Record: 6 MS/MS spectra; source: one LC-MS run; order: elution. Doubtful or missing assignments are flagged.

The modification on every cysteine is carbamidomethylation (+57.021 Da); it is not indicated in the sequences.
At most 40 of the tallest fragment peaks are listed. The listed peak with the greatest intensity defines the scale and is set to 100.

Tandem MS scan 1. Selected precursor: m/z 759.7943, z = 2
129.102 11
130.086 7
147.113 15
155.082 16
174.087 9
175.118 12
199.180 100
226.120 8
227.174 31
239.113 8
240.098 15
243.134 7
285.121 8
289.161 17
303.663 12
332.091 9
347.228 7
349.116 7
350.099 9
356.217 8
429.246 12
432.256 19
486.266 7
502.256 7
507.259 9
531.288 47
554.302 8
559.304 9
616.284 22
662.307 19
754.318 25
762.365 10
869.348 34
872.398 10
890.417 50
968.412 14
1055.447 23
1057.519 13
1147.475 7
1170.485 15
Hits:
  NSM[Oxidation]DSVDSCCSLK - 0.99
Modified residues: oxidation on M3 | Precursor mass error: -3.7 ppm | Explained intensity: 30% | Taxon: Homo sapiens | Neutral mass: 1517.574 Da | Residues the ladder does not order: N1-M3, S8-C9, S11-L12
Identified fragments:
y1-H2O 129.102
y1-NH3 130.086
y1 147.113
a2 174.087
b3-CH4SO 285.121
b3-NH3 332.091
y3 347.228
b3 349.116
int. SM[Oxidation]D 350.099
y4 507.259
y6 754.318
y7 869.348
y8 968.412
y9 1055.447
y10 1170.485

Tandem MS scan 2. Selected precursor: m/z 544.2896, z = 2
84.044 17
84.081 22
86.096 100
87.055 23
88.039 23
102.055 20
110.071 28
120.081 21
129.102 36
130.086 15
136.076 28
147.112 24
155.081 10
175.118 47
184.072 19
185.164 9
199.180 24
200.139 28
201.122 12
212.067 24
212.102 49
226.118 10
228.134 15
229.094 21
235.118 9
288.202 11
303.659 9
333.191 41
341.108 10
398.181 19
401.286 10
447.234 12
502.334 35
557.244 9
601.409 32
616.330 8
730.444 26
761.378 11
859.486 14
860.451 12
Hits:
  NNEEVTLIR - 0.99
Modified residues: none | Precursor mass error: -2.1 ppm | Explained intensity: 40% | Taxon: Homo sapiens | Neutral mass: 1086.565 Da | Residues the ladder does not order: E4-V5
Identified fragments:
immonium E-H2O 84.044
immonium L/I 86.096
a1 87.055
immonium E 102.055
y1 175.118
b2-NH3 212.067
b2 229.094
y2 288.202
b3-NH3 341.108
y3 401.286
y4 502.334
y6 730.444
y7 859.486

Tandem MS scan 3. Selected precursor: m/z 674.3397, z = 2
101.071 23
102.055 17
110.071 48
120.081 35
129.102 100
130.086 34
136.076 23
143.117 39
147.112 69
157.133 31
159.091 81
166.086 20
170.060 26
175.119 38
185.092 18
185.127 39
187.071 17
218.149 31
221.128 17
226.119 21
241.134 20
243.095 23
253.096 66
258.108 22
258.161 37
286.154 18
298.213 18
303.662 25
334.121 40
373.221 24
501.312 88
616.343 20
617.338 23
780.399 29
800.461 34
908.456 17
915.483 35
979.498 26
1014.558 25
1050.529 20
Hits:
  WM[Oxidation]VDAIDPTRK - 0.99
Modified residues: oxidation on M2 | Precursor mass error: -0.3 ppm | Explained intensity: 39% | Taxon: Homo sapiens | Neutral mass: 1346.665 Da | Residues the ladder does not order: W1-M2, A5-I6, P8-R10
Identified fragments:
y1-H2O 129.102
y1-NH3 130.086
y1 147.112
immonium W 159.091
b2 334.121
y4 501.312
y5 616.343
y7 800.461
y8 915.483
y9 1014.558

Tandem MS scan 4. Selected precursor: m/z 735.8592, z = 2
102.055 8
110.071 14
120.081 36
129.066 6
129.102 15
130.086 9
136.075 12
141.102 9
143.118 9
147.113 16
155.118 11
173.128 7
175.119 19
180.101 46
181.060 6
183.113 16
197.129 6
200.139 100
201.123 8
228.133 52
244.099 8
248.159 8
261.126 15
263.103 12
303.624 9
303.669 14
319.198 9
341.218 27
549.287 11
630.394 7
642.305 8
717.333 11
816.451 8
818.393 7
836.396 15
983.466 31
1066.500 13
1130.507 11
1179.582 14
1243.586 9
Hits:
  NILM[Oxidation]FTGETEATK - 0.99
Modified residues: oxidation on M4 | Precursor mass error: -2.3 ppm | Explained intensity: 64% | Taxon: Homo sapiens | Neutral mass: 1469.704 Da | Residues the ladder does not order: N1-I2, T6-E8, T9-E10
Identified fragments:
immonium E 102.055
immonium F 120.081
y1-H2O 129.102
y1-NH3 130.086
y1 147.113
a2 200.139
b2 228.133
y2 248.159
int. LM[Oxidation] 261.126
y3 319.198
b3 341.218
y5 549.287
y7-H2O 717.333
y8-H2O 818.393
y8 836.396
y9 983.466
y10-CH4SO 1066.500
y10 1130.507
y11-CH4SO 1179.582
y11 1243.586

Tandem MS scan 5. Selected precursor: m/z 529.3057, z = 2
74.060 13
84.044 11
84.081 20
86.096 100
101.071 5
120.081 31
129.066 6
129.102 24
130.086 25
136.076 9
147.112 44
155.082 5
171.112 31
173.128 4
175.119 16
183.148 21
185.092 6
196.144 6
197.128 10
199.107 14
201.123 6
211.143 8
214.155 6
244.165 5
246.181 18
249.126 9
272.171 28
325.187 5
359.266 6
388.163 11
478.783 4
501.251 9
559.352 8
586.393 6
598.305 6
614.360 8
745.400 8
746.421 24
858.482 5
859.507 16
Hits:
  TPLCNLLVK - 0.99
Modified residues: only the fixed ones | Precursor mass error: -3.1 ppm | Explained intensity: 67% | Taxon: Homo sapiens | Neutral mass: 1056.597 Da | Residues the ladder does not order: N5-L6
Identified fragments:
a1 74.060
immonium K-NH3 84.081
immonium L/I 86.096
y1-H2O 129.102
y1-NH3 130.086
y1 147.112
a2 171.112
int. PL-CO 183.148
b2 199.107
int. PL 211.143
y2 246.181
y3 359.266
int. LCN 388.163
y8++ 478.783
int. LCNL 501.251
y5 586.393
int. PLCNL 598.305
y6 746.421
y7 859.507

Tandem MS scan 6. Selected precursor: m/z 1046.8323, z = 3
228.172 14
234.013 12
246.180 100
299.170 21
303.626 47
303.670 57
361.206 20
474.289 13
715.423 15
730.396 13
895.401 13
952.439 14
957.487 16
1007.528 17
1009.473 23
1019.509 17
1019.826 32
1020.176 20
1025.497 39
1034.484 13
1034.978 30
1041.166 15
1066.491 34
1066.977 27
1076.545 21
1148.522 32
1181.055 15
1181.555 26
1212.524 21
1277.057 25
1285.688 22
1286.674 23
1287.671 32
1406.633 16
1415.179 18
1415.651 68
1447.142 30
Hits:
  EREMAEIRDQM[Oxidation]QQQLNDYEQLLDVK - 0.55
  EREM[Oxidation]AEIRDQMQQQLNDYEQLLDVK - 0.35
Positional isomers that this scan does not fully resolve.
Taxon: Homo sapiens | Neutral mass: 3137.475 Da
Identified fragments for the leading candidate:
y2 246.180
y3 361.206
y4 474.289
y6 715.423
b14++ 895.401
y8 1007.528
p-CH4SO+++ 1025.497
p-NH3+++ 1041.166
b17++ 1066.491
b19++ 1212.524
b23++ 1447.142

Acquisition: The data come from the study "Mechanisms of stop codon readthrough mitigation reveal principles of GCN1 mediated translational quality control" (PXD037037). The study's record names Caenorhabditis elegans and Homo sapiens. The sample was digested using trypsin. How were the spectra acquired? On Q Exactive HF, using HCD.